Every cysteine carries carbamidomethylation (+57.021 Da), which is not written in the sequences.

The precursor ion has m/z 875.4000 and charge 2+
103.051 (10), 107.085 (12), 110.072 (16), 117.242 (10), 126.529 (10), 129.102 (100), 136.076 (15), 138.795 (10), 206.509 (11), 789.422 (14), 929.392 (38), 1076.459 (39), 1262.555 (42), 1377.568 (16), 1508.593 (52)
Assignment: KIMDWFGYYGGPCR, fairly high
Modified residues: only the fixed ones
Mass error: +2.9 ppm
Explained intensity: 41%
Cleavages seen: 4 of 13
Precursor neutral mass: 1748.785 Da
Order not fixed by the main ion series: K1-I2, D4-W5, G7-R14
Labelled peaks:
1508.593  y12
1076.459  y9
929.392  y8
1377.568  y11
136.076  imm(Y)

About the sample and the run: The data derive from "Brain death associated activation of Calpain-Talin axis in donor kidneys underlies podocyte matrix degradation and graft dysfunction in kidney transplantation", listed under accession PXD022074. Sampled organism(s): Homo sapiens. Conditions of this sample: run type: fraction series; material: kidney cortex biopsy, pooled; fraction: gel slice 16. Proteolysis was carried out with trypsin. These spectra were measured on Q Exactive HF.